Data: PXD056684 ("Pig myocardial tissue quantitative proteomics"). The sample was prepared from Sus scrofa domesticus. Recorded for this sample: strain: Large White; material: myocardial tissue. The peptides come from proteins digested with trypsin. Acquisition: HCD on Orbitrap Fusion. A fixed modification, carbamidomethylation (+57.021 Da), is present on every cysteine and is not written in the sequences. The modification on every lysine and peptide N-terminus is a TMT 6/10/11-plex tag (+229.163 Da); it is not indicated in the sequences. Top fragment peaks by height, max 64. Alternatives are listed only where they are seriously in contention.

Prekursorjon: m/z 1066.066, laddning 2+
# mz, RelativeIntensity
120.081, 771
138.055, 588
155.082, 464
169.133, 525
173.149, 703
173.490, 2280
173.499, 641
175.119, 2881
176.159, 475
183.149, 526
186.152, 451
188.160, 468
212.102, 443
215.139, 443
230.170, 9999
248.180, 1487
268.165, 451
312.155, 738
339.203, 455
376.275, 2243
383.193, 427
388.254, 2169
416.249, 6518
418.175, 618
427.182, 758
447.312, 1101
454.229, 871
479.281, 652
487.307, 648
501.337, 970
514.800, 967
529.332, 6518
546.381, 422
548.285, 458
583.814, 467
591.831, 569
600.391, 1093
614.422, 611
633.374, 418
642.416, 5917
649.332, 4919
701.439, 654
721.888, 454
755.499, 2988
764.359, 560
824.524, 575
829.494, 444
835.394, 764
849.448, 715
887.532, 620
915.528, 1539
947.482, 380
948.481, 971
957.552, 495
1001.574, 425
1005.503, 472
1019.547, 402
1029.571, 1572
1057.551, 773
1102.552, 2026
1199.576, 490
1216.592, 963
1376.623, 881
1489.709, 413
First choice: WLLLCNPGLADTIMER
ID confidence: near certain
Formula: C92[13C]4H156N23[15N]O26S2
Matched intensity: 72%
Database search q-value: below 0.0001
Fragment assignments:
m/z 175.12: y1
m/z 548.29: y4
m/z 649.33: y5
m/z 764.36: y6
m/z 835.39: y7
m/z 948.48: y8
m/z 1005.50: y9
m/z 1102.55: y10
m/z 1216.59: y11
m/z 1376.62: y12
m/z 1489.71: y13
m/z 416.25: b1
m/z 529.33: b2
m/z 642.42: b3
m/z 755.50: b4
m/z 915.53: b5
m/z 1029.57: b6
m/z 418.18: y3-NH3
m/z 1199.58: y11-NH3
m/z 388.25: a1
m/z 501.34: a2
m/z 614.42: a3
m/z 887.53: a5
m/z 1001.57: a6
m/z 1057.55: parent-NH3^2
m/z 155.08: int PG
m/z 212.10: int NP
m/z 215.14: int TI
m/z 268.17: int PGL
m/z 339.20: int PGLA
m/z 454.23: int PGLAD
m/z 230.17: tag ion